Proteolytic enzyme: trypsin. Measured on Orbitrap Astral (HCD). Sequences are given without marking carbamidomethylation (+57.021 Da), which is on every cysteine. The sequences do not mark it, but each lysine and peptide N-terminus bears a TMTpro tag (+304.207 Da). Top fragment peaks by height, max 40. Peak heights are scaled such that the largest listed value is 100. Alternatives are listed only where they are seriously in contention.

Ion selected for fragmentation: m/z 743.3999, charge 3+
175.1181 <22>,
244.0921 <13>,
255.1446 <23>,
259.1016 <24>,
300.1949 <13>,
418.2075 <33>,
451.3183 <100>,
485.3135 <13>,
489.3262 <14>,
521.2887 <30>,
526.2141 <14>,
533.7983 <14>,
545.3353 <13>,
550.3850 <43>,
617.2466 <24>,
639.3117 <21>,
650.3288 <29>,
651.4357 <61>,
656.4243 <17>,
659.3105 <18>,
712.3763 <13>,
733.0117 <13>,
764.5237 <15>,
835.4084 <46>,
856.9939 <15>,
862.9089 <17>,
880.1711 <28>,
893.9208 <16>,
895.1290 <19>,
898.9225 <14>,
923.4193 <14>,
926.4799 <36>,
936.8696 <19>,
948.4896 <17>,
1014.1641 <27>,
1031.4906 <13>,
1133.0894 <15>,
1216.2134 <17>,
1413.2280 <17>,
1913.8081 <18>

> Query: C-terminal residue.
K, lysine.

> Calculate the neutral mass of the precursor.
The expression (m/z − 1.00728) × 3 evaluates to 2227.178 Da.

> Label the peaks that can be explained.
451.3183 y1
550.3850 y2
651.4357 y3
764.5237 y4
521.2887 b2
650.3288 b3
835.4084 b5
948.4896 b6
259.1016 internal-SGN

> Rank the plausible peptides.
TDENALSGNEELTVK (confident)

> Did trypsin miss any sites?
No site was missed.

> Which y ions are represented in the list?
y1, y2, y3 and y4.

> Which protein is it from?
Endoplasmin (HSP90B1, P14625), residues 121 to 135.

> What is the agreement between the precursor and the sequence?
The calculated m/z equals 743.4016; accordingly, the error equals -2.3 ppm.